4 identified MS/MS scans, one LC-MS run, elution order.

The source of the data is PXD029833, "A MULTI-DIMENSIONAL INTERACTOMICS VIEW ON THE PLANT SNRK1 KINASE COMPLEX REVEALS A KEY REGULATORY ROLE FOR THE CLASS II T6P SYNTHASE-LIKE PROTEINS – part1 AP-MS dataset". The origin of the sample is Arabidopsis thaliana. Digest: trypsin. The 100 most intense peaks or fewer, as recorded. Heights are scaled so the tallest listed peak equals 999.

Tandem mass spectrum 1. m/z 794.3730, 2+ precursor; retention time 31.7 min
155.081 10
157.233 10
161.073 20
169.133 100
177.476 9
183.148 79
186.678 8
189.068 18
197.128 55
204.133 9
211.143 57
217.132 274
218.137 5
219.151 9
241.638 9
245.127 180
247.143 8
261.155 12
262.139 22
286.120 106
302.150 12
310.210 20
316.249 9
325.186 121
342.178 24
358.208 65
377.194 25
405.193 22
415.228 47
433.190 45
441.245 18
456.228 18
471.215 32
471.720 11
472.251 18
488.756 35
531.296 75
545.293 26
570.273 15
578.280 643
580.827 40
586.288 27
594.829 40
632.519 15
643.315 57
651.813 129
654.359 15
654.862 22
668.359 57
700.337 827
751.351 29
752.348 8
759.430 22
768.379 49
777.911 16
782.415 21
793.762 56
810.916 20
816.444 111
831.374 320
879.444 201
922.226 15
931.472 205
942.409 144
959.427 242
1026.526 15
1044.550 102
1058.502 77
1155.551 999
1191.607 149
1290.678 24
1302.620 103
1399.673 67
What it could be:
- GMPFPVQMGGGGGGPGGK (99%)
Assignments:
- 1155.551: y_14
- 700.337: y_10
- 578.280: y_14++
- 831.374: y_11
- 217.132: internal PF-CO
- 959.427: y_12
- 245.127: internal PF
- 942.409: y_12-NH3
- 651.813: y_15++
- 325.186: internal PVQ
- 286.120: b_3
- 1302.620: y_15
- 169.133: internal PV-CO
- 1058.502: y_13
- 1399.673: y_16
- 358.208: y_4
- 643.315: y_9
- 197.128: internal PV
- 415.228: y_5
- 433.190: b_4
- 586.288: y_8
- 342.178: internal PFP
- 405.193: a_4
- 161.073: a_2
- 189.068: b_2
- 472.251: y_6
- 441.245: internal PFPV
- 456.228: internal PVQM
- 261.155: y_3
- 155.081: internal GP
- 204.133: y_2
- 218.137: internal PF-CO isotope
Probably co-isolated: YGRPGGYKPIVFINGPVSTLDK (3+), giving y_2 262.139, b_3 377.194, b_7 751.351, y_8 816.444, b_8 879.444

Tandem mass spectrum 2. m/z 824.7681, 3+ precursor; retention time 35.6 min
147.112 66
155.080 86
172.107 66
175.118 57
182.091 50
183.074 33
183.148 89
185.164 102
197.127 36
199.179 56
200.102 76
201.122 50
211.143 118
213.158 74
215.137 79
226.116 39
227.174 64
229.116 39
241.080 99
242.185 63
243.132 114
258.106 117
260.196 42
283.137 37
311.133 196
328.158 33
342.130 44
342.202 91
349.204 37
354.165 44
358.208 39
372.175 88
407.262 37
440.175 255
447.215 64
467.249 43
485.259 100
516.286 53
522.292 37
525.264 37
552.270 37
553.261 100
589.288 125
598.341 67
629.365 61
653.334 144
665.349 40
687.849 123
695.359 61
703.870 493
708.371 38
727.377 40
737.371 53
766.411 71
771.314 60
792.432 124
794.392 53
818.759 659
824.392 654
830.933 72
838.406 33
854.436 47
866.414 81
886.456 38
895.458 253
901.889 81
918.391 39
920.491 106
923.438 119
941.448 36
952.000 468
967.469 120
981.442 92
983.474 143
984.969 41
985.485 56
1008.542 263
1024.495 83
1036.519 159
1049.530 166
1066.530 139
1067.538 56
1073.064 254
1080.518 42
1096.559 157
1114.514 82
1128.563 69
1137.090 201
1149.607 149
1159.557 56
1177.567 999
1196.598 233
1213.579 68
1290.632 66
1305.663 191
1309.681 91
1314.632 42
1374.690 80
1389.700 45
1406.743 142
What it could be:
- QAQEIIEELLKPVDESQDFIK (99%)
Assignments:
- 1177.567: y_10
- 818.759: p-H2O+++
- 952.000: y_16++
- 1008.542: y_17++
- 440.175: b_4-NH3
- 1073.064: y_18++
- 895.458: y_15++
- 1137.090: y_19++
- 311.133: b_3-NH3
- 1305.663: y_11
- 1036.519: b_9-H2O
- 1149.607: b_10-H2O
- 653.334: y_11++
- 589.288: y_10++
- 923.438: b_8-H2O
- 258.106: internal QE
- 243.132: internal EI
- 485.259: internal EIIE
- 553.261: b_5-NH3
- 981.442: y_8
- 372.175: internal IEE
- 1024.495: b_18-H2O++
- 866.414: y_7
- 215.137: internal EI-CO
- 200.102: b_2
- 830.933: y_14++
- 766.411: y_13++
- 1128.563: y_19-NH3++
- 172.107: a_2
- 147.112: y_1
- 227.174: internal II
- 242.185: y_2-H2O
- 1159.557: y_10-H2O
- 199.179: internal II-CO
- 737.371: y_6
- 794.392: b_7-H2O
- 182.091: b_2-H2O
- 354.165: internal IEE-H2O
- 1080.518: y_9
- 260.196: y_2
- 665.349: b_6-H2O
- 886.456: y_15-H2O++
- 407.262: y_3
- 522.292: y_4
- 552.270: b_5-H2O
- 941.448: b_8
- 197.127: internal PV
- 328.158: b_3
- 183.074: b_2-NH3

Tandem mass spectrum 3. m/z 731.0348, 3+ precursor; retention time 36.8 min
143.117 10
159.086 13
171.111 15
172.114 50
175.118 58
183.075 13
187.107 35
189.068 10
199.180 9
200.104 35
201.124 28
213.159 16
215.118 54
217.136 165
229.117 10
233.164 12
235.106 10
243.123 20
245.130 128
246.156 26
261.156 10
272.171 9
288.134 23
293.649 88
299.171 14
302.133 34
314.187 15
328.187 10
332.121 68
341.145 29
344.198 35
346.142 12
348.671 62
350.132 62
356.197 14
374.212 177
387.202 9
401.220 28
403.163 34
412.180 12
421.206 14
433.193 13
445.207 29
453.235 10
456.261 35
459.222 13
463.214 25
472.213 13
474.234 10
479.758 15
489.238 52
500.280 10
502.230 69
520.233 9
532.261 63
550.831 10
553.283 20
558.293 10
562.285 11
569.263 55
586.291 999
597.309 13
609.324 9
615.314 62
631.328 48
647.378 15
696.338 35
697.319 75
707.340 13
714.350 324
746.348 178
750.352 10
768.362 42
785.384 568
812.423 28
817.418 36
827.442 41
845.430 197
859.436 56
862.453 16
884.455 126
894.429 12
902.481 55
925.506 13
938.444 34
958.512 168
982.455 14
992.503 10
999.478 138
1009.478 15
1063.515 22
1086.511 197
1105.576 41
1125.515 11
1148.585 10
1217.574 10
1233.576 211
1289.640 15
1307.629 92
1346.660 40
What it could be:
- MLVGMVDVIFSDVAQPDQAR (99%)
Assignments:
- 586.291: y_5
- 785.384: y_7
- 714.350: y_6
- 1233.576: y_11
- 1086.511: y_10
- 845.430: b_8
- 746.348: b_7
- 374.212: y_3
- 958.512: b_9
- 217.136: a_2
- 999.478: y_9
- 245.130: b_2
- 884.455: y_8
- 1307.629: b_12
- 293.649: y_5++
- 697.319: y_6-NH3
- 332.121: internal FSD-H2O
- 532.261: b_5
- 348.671: y_6-H2O++
- 350.132: internal FSD
- 175.118: y_1
- 569.263: y_5-NH3
- 489.238: y_4
- 631.328: b_6
- 768.362: y_7-NH3
- 1105.576: b_10
- 1346.660: y_12
- 344.198: b_3
- 696.338: y_6-H2O
- 302.133: internal SDV
- 403.163: internal GMVD
- 445.207: internal MVDV
- 341.145: internal QPD
- 401.220: b_4
- 246.156: y_2
- 463.214: internal IFSD
- 288.134: internal VGM
- 213.159: internal LV
- 171.111: internal VA
- 299.171: internal VAQ
- 982.455: y_9-NH3
- 472.213: y_4-NH3
- 412.180: internal AQPD
- 233.164: internal IF-CO
- 346.142: internal MVD
- 235.106: internal FS
- 143.117: internal VA-CO
- 328.187: internal DVI
- 189.068: internal GM
- 261.156: internal IF
- 387.202: internal VGMV

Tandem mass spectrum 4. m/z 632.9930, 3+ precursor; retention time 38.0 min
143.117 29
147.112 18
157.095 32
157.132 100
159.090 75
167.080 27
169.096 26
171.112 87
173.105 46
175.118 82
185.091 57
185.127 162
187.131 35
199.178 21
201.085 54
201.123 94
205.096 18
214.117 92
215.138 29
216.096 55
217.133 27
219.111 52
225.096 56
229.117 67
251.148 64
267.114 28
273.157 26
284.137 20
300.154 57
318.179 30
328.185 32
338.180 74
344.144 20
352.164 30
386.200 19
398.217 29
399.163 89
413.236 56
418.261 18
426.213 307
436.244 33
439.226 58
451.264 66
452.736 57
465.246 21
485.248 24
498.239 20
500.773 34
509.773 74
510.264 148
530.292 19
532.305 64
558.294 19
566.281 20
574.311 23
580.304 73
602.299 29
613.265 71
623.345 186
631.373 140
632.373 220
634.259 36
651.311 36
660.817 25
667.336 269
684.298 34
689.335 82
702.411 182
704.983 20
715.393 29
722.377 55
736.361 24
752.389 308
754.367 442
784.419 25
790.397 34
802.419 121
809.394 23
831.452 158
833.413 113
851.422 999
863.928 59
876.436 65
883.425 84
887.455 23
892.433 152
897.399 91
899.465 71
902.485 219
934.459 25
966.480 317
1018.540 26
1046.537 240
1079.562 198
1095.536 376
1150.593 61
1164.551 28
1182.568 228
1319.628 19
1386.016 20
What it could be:
- LGFFLHSPFPSSEIYR (99%)
Assignments:
- 851.422: y_7
- 754.367: y_6
- 1095.536: y_9
- 426.213: y_7++
- 667.336: y_5
- 1046.537: b_9
- 1182.568: y_10
- 892.433: y_15++
- 802.419: b_7
- 833.413: y_7-H2O
- 171.112: b_2
- 883.425: y_15-H2O++
- 175.118: y_1
- 338.180: y_2
- 580.304: y_4
- 899.465: b_8
- 451.264: y_3
- 251.148: internal LH
- 863.928: y_14++
- 185.091: internal SP
- 225.096: internal HS
- 651.311: y_11-H2O++
- 790.397: y_13++
- 157.095: internal SP-CO
- 352.164: internal GFF
- 318.179: b_3
- 143.117: a_2
- 398.217: internal FLH
- 715.393: b_6
- 1164.551: y_10-H2O
- 167.080: internal SP-H2O
- 1018.540: a_9
- 485.248: internal FLHS
- 736.361: y_6-H2O
- 465.246: b_4
- 1319.628: y_11
- 205.096: internal GF